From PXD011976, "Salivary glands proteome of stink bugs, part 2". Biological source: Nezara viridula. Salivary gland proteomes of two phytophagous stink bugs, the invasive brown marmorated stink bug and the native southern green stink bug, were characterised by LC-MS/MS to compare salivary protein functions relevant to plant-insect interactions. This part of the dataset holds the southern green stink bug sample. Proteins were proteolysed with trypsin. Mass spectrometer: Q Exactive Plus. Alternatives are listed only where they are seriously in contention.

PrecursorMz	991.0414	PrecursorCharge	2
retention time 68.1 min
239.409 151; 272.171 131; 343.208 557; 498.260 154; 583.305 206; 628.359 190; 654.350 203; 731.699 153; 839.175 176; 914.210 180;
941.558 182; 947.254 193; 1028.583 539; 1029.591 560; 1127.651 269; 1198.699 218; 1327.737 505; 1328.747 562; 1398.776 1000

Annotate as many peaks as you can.
272.171 y2, 343.208 y3, 498.260 internal PSIAE, 583.305 b6, 628.359 y5, 654.350 b7, 941.558 y8, 1028.583 y9, 1029.591 y9 M+1, 1127.651 y10, 1198.699 y11, 1327.737 y12, 1328.747 y12 M+1, 1398.776 y13

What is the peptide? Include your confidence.
GLDPSIAEAVSSLLWVAPR [0.99]

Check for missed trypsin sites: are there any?
There are none.

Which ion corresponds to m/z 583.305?
At m/z 583.305 the ion is b6, which denotes the first 6 residues (GLDPSI), charge 1+.

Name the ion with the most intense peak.
The peak at m/z 1398.776 is assigned to y13, which represents the last 13 residues (AEAVSSLLWVAPR), charge 1+.